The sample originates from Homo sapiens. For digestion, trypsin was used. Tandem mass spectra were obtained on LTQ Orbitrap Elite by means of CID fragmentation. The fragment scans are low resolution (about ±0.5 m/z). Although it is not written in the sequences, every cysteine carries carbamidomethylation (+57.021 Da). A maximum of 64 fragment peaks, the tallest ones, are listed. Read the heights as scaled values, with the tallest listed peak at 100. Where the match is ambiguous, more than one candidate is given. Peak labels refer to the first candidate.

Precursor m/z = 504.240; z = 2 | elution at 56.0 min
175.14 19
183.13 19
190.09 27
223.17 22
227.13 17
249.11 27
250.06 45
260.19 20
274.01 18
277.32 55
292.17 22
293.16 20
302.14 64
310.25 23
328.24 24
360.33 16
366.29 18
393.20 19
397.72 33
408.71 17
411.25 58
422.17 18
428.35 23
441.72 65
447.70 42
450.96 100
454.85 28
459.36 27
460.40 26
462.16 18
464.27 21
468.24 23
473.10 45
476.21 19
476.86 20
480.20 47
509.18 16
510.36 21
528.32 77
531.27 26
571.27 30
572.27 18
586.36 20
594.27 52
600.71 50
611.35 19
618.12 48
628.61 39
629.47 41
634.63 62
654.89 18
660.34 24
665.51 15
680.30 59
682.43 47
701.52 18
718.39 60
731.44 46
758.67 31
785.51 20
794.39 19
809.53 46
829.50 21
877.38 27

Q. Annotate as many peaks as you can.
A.
ion	m/z
y2	250.06
b3-H2O	310.25
b3	328.24
y4-H2O	462.16
y4	480.20
b5-H2O	510.36
b5	528.32
b6-H2O	611.35
b6	629.47
y6	680.30
b8	829.50

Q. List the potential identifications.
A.
1. EVVSLTEAC - 0.98